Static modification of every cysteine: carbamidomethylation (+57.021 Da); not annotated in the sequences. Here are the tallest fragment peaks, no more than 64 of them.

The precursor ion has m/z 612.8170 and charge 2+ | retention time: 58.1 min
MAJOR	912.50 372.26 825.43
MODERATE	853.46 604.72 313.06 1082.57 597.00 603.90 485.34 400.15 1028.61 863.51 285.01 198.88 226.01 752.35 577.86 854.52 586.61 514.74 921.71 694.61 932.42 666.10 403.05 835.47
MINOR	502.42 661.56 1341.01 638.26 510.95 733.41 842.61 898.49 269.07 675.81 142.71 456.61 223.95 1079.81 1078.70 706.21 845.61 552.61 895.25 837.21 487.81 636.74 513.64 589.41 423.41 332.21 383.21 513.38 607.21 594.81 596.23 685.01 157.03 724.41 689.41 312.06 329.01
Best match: AAGISPDQIPQK 99%
Modifications: none
Molecular formula: C53H89N15O18
Monoisotopic mass: 1223.6510 Da
Matched intensity: 54%
Backbone bonds with an ion: 7 of 11
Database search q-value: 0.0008
Source protein: Formylmethanofuran dehydrogenase subunit E domain-containing protein (dnm_050850, A0A975GQK4)
Residues the ladder does not order: P6-Q8, P10-Q11
Matched peaks:
313.06,b4
372.26,y3
383.21,b5-NH3
400.15,b5
485.34,y4
513.38,y9++
603.90,precursor-H2O++
604.72,precursor-NH3++
825.43,y7
835.47,b9-H2O
853.46,b9
854.52,b9 M+1
912.50,y8
932.42,b10-H2O
1078.70,b11
1082.57,y10

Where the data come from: The sample was prepared from Desulfonema magnum str. Montpellier. Sample details: material: cells; medium: benzoate; extract: whole-cell lysate, in-solution tryptic digest (shotgun). Proteins were subjected to digestion with trypsin. Spectra from Bruker Daltonics amaZon series. Fragments were measured at unit resolution, so match them within 0.5 m/z.